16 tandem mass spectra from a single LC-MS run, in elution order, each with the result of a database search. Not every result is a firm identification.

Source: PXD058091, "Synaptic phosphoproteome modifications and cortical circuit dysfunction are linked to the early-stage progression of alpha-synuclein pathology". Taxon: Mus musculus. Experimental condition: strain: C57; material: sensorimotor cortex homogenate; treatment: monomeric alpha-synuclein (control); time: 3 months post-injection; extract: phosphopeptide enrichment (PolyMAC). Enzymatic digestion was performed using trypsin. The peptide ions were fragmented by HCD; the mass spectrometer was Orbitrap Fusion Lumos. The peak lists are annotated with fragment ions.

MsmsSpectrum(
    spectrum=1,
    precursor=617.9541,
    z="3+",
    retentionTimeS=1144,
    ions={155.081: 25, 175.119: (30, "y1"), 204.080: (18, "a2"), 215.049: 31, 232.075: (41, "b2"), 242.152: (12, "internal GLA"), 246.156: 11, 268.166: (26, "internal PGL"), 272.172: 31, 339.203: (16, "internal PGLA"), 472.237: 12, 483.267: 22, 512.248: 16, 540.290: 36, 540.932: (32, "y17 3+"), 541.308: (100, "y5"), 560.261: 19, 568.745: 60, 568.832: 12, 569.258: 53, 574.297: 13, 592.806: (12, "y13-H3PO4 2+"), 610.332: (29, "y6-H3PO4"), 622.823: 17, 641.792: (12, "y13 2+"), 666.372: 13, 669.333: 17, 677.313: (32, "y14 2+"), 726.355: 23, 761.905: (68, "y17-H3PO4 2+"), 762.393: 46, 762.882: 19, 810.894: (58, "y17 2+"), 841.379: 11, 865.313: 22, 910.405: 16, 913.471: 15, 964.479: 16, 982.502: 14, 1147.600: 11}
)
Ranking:
#1 AC[Carbamidomethyl]PGLAGSASGSKS[Phospho]PPATR: 0.80

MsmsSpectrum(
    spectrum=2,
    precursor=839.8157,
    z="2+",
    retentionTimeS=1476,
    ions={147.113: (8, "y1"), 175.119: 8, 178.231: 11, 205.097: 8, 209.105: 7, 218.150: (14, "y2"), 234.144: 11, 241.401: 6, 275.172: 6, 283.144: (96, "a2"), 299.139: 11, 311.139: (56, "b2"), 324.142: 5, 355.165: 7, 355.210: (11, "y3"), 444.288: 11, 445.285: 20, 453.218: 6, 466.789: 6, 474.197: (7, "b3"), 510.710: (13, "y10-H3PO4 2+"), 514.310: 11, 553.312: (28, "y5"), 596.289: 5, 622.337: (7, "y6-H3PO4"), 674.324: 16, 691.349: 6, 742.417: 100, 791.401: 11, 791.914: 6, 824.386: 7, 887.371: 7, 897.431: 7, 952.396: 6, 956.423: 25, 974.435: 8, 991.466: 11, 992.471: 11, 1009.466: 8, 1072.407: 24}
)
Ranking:
#1 FYYSS[Phospho]GSSS[Phospho]PTHAK: 0.45
#2 FYYSSGSS[Phospho]S[Phospho]PTHAK: 0.25
#3 FYYSSGS[Phospho]SS[Phospho]PTHAK: 0.20
Source protein: Claudin-11 (Cldn11, Q60771)

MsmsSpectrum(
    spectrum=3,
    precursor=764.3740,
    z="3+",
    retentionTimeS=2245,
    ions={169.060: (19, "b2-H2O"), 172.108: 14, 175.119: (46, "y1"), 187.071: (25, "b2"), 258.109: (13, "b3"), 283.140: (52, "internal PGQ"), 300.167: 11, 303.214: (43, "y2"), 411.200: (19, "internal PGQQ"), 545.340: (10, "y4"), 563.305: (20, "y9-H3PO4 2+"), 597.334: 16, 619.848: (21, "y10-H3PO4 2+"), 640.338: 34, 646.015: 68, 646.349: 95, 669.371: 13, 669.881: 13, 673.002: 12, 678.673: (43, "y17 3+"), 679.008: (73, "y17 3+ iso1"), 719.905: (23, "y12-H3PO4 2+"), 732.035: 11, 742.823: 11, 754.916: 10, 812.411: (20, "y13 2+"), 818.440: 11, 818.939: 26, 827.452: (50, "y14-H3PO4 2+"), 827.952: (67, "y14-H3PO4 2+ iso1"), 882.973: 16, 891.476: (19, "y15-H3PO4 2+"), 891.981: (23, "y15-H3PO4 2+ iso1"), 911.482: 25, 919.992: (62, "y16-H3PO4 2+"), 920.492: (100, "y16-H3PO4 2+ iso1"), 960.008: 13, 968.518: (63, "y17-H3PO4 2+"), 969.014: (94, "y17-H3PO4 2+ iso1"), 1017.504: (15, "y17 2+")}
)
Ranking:
#1 EGAPGQQSTVLPREES[Phospho]LEKR: 0.99
Monoisotopic mass: 2290.0955 Da | Source protein: MAP7 domain-containing protein 2 (Map7d2, A2AG50) | Order not shown by the fragments: E1-G2, P4-Q7, S8-S16, L17-E18

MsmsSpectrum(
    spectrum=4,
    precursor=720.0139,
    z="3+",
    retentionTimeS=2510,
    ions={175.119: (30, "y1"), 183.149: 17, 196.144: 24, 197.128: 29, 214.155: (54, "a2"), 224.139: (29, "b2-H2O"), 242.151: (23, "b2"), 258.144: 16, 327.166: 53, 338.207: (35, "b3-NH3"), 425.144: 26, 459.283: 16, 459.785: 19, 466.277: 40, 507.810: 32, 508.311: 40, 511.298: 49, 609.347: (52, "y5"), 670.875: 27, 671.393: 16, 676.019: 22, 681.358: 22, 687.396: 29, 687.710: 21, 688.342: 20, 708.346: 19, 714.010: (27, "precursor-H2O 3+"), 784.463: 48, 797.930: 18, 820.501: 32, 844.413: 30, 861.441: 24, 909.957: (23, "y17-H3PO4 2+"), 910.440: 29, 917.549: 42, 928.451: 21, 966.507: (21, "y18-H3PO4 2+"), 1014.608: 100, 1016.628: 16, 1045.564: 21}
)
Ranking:
#1 QLLAEQVSSHTTSS[Phospho]PLHSR: 0.35
#2 QLLAEQVS[Phospho]SHTTSSPLHSR: 0.05
#3 QLLAEQVSSHTTS[Phospho]SPLHSR: 0.05

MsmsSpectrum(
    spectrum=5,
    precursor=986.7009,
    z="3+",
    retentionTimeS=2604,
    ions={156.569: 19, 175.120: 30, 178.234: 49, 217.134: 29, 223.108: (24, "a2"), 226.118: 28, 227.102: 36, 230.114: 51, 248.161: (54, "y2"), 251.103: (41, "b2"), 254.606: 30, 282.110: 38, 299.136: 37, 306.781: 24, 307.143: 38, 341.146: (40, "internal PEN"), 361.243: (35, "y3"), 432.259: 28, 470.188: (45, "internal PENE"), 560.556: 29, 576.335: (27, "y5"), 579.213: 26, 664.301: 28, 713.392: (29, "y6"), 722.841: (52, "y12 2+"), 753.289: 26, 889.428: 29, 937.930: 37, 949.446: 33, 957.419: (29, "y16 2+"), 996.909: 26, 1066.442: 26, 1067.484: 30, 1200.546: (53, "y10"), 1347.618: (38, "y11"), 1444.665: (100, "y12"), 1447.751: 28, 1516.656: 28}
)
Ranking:
#1 YSDTT[Phospho]DS[Phospho]DPENEPFDEDQHSQITK: 0.35
#2 YSDT[Phospho]TDS[Phospho]DPENEPFDEDQHSQITK: 0.30
#3 YSDT[Phospho]T[Phospho]DSDPENEPFDEDQHSQITK: 0.15

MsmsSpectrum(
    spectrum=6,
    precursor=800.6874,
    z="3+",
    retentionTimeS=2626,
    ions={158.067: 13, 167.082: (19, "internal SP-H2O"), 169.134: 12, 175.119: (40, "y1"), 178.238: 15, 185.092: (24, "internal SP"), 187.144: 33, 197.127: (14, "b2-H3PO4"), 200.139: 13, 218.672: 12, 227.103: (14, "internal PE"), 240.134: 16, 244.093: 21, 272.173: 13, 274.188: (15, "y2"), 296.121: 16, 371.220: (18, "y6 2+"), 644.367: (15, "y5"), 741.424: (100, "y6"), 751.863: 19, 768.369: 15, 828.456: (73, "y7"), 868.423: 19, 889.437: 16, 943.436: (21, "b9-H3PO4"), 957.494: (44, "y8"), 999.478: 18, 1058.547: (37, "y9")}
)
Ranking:
#1 T[Phospho]LKESDSAEGDETESPEQLVR: 0.45
#2 TLKES[Phospho]DSAEGDETESPEQLVR: 0.25
#3 TLKESDS[Phospho]AEGDETESPEQLVR: 0.20

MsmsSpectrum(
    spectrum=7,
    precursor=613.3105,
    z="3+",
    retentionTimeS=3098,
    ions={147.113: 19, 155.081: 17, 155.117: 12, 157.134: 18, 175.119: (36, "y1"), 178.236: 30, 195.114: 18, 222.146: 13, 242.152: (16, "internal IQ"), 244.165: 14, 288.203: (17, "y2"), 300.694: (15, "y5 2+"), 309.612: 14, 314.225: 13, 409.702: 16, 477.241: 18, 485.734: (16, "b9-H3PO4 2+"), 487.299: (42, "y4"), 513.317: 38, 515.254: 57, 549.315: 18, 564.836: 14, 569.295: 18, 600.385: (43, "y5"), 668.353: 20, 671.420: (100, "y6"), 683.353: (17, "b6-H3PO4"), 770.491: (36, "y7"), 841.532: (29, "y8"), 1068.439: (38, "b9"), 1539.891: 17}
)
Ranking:
#1 LRTDS[Phospho]QSEAVAIQAIR: 0.55
#2 LRT[Phospho]DSQSEAVAIQAIR: 0.30
#3 LRTDSQS[Phospho]EAVAIQAIR: 0.15
Source protein: Arf-GAP with GTPase, ANK repeat and PH domain-containing protein 2 (Agap2, Q3UHD9)

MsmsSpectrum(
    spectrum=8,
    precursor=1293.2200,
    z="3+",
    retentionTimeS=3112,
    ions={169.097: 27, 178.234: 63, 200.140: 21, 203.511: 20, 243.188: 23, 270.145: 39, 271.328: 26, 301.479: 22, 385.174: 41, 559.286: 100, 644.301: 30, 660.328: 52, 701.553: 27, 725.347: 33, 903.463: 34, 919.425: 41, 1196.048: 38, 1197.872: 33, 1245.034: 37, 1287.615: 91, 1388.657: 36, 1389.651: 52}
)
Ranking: no reliable match

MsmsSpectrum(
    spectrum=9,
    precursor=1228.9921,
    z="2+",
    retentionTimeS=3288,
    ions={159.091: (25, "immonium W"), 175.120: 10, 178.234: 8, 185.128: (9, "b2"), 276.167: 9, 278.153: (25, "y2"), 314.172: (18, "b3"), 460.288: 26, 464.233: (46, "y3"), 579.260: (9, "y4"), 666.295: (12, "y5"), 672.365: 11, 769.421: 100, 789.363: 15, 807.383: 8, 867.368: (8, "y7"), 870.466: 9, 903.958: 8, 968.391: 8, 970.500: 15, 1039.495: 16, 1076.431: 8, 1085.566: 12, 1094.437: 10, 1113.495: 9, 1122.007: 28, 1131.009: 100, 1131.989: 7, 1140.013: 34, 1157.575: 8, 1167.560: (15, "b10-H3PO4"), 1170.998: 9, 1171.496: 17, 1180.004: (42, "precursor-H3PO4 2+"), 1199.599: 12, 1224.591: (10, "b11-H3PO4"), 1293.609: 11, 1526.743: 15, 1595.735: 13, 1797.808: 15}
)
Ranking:
#1 IAELEEERS[Phospho]QGS[Phospho]TSNSDWMK: 0.55
#2 IAELEEERS[Phospho]QGST[Phospho]SNSDWMK: 0.40
Source protein: Microtubule-associated protein 1B (Map1b, P14873)

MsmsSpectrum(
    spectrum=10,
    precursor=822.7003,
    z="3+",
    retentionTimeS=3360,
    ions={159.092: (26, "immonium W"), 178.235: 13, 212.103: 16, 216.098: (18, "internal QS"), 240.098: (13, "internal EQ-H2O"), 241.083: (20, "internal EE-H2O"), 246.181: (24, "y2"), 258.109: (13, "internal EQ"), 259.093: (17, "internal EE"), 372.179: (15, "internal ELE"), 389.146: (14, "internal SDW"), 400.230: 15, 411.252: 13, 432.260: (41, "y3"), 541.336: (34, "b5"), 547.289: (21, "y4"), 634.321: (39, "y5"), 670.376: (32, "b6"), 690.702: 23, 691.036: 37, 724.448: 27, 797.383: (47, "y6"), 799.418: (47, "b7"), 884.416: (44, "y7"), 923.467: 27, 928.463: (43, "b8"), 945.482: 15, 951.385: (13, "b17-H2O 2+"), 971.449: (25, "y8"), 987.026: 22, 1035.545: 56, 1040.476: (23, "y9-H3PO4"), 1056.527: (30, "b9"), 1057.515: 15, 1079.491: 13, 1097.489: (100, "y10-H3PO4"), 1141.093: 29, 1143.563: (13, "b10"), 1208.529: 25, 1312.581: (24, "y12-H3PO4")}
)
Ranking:
#1 KVAELEEEQSQGS[Phospho]SSYSDWVK: 0.95
Monoisotopic mass: 2465.0635 Da | Source protein: Microtubule-associated protein 1A (Map1a, Q9QYR6) | Order not shown by the fragments: K1-L5, Q11-S13, V20-K21

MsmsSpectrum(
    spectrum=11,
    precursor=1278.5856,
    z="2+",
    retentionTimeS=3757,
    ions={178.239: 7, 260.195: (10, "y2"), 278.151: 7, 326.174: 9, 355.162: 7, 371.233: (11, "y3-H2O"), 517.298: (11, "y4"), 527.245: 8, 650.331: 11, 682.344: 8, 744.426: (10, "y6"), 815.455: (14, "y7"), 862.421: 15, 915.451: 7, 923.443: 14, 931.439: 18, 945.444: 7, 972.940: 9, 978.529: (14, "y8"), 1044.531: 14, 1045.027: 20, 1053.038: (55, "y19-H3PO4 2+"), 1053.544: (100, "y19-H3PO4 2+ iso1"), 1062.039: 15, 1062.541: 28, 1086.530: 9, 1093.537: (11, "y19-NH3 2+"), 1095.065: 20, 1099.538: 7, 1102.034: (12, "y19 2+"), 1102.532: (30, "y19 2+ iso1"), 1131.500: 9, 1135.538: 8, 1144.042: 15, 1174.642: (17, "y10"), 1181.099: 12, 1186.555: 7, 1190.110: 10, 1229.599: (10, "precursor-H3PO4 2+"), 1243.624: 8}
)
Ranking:
#1 ATT[Phospho]PPNQGRPDS[Phospho]PVYANLQELK: 0.80
#2 AT[Phospho]TPPNQGRPDS[Phospho]PVYANLQELK: 0.10
Source protein: Rho GTPase-activating protein 12 (Arhgap12, Q8C0D4)

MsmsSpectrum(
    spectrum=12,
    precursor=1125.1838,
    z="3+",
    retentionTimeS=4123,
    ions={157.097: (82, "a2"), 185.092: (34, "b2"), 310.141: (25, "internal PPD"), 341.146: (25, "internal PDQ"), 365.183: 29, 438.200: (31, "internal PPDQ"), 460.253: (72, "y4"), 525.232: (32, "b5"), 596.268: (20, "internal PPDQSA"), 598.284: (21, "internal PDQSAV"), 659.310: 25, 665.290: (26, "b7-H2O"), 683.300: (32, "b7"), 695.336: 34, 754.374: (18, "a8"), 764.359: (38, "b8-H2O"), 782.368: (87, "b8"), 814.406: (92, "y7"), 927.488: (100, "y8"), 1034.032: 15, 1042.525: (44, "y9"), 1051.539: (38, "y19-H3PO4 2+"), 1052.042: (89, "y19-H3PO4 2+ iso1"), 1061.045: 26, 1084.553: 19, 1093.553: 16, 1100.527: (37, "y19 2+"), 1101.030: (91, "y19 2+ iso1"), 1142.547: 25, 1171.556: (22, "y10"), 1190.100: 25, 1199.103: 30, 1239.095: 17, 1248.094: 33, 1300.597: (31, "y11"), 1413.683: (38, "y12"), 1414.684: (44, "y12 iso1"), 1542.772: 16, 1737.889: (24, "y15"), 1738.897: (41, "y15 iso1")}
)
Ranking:
#1 SPPDQSAVPNT[Phospho]PPST[Phospho]PVKLEEDLPQEPTSR: 0.60
#2 SPPDQSAVPNT[Phospho]PPS[Phospho]TPVKLEEDLPQEPTSR: 0.25
Source protein: Alpha-adducin (Add1, Q9QYC0)

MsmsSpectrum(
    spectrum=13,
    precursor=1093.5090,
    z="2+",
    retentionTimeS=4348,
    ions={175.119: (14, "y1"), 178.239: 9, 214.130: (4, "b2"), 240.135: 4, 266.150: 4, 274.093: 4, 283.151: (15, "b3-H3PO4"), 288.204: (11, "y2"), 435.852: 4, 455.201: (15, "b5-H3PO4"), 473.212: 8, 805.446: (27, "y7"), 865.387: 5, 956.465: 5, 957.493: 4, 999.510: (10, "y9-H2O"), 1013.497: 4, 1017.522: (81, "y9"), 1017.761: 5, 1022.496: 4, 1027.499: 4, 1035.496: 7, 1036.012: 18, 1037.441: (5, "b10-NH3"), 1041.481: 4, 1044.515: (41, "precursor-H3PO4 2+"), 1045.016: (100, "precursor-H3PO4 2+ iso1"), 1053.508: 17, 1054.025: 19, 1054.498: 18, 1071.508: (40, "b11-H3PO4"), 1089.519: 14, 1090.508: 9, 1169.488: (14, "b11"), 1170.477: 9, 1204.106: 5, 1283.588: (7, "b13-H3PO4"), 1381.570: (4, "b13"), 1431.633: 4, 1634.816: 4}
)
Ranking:
#1 RGS[Phospho]GDTSSLIDPDTSLSELR: 0.55
#2 RGSGDTSS[Phospho]LIDPDTSLSELR: 0.10
#3 RGSGDT[Phospho]SSLIDPDTSLSELR: 0.10
#4 RGSGDTS[Phospho]SLIDPDTSLSELR: 0.10
Source protein: Leucine-rich repeat flightless-interacting protein 2 (Lrrfip2, Q91WK0)

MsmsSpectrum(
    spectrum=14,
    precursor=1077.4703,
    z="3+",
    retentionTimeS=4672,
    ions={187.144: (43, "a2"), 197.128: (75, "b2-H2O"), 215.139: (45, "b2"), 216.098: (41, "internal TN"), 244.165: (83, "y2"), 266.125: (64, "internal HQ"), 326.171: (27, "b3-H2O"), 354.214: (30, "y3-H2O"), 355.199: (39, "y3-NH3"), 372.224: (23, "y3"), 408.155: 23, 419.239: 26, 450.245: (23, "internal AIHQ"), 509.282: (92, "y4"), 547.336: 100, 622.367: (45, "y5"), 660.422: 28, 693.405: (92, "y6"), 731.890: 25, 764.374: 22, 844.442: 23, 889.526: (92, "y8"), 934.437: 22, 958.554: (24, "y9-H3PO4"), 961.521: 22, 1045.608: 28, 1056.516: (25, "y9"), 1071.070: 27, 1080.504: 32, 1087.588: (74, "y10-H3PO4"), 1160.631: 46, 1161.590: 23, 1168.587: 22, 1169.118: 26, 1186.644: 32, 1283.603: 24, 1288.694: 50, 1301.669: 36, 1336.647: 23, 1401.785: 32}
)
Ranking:
#1 LTESMTNVLEGDS[Phospho]MDQDVES[Phospho]PVAIHQPK: 0.55
#2 LTESMT[Phospho]NVLEGDSMDQDVES[Phospho]PVAIHQPK: 0.20
#3 LTES[Phospho]MTNVLEGDSMDQDVES[Phospho]PVAIHQPK: 0.10
Source protein: G protein-activated inward rectifier potassium channel 2 (Kcnj6, P48542)

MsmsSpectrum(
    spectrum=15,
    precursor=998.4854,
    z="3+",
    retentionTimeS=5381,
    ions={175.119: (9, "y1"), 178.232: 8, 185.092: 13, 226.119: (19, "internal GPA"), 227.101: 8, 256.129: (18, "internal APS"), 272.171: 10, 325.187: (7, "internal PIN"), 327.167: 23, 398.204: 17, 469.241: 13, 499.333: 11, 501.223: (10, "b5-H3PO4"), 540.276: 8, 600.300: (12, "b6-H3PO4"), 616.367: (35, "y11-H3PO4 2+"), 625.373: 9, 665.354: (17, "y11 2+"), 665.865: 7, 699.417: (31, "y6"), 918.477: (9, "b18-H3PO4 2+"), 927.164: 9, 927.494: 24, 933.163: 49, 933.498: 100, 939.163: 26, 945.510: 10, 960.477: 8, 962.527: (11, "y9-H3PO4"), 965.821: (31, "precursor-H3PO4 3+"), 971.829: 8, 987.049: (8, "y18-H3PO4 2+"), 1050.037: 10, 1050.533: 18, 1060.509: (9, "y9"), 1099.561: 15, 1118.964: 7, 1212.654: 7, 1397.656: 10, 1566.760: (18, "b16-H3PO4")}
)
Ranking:
#1 MSRGS[Phospho]VGPAPSLSELDLRPPS[Phospho]PINLSR: 0.50
#2 MS[Phospho]RGSVGPAPSLSELDLRPPS[Phospho]PINLSR: 0.35
Source protein: Proline-rich transmembrane protein 3 (Prrt3, Q6PE13)

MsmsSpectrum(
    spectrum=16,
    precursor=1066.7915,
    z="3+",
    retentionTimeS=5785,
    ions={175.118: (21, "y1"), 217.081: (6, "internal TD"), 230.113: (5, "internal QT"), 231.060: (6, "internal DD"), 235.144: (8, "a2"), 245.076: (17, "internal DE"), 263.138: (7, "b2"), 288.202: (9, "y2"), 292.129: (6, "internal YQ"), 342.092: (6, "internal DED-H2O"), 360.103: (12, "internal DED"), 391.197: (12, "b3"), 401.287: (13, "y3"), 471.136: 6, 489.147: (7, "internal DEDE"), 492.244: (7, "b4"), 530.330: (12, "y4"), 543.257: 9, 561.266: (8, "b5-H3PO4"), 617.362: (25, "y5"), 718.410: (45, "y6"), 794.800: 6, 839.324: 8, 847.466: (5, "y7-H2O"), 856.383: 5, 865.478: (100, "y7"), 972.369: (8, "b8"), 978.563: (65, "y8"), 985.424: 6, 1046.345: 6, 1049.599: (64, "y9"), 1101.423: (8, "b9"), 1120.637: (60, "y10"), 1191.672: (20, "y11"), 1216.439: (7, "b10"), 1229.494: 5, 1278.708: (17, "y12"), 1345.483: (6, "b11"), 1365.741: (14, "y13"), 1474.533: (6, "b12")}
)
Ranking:
#1 VYQTS[Phospho]PTDEDEEDDESSAAALFTSELLR: 0.90
#2 VYQTSPT[Phospho]DEDEEDDESSAAALFTSELLR: 0.05
Monoisotopic mass: 3197.3449 Da | Source protein: Traf2 and NCK-interacting protein kinase (Tnik, P83510) | Order not shown by the fragments: V1-Y2, S5-D8, D13-E15